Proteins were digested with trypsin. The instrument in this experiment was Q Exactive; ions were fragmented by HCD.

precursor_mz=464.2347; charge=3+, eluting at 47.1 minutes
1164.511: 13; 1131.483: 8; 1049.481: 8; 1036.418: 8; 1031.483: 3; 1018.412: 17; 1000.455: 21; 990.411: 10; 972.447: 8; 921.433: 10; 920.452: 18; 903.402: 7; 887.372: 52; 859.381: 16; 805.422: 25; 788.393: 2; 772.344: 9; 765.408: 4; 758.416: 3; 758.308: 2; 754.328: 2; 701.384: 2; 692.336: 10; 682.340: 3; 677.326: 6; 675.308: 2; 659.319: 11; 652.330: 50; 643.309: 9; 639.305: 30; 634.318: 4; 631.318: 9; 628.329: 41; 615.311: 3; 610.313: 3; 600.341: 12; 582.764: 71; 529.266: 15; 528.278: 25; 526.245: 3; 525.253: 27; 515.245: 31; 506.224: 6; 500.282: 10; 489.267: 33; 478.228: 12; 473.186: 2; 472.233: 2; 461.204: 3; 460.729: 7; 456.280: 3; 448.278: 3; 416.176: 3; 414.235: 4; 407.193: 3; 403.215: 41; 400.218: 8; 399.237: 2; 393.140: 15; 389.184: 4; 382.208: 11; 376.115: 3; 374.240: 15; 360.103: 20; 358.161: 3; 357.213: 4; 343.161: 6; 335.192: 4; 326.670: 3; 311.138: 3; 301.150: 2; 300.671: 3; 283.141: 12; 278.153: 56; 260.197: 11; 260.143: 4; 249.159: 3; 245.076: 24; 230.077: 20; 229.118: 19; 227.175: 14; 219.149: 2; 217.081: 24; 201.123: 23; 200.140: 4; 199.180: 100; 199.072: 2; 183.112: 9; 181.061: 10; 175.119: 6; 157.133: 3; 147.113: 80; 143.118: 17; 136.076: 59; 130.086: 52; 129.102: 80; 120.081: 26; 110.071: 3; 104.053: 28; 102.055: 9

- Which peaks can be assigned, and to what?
    102.06 imm(E)
  104.05 imm(M)
  129.10 y1-H2O
  130.09 y1-NH3
  147.11 y1
  199.18 a2
  227.18 b2
  260.14 y2-H2O
  278.15 y2
  358.16 LDE internal
  360.10 DED internal
  389.18 y3-H2O
  399.24 IRE internal
  403.22 y6 2+
  407.19 y3
  460.73 y7 2+
  473.19 LDED internal
  525.25 y8 2+
  528.28 IREE internal
  582.76 y9 2+
  639.31 y10 2+
  675.31 y5-NH3
  692.34 y5
  788.39 y6-NH3
  805.42 y6
  920.45 y7
  1031.48 y8-H2O
  1049.48 y8
  1164.51 y9

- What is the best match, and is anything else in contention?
  - LLDEDIREEMK [0.99]

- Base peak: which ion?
  Peak m/z 199.180 -> a2: the first 2 residues (LL), charge 1+, minus CO.

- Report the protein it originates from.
  cyclin-dependent kinase (Eip63E, M9PE01), residues 147 to 157; the same sequence is also encoded elsewhere (other genes: 2).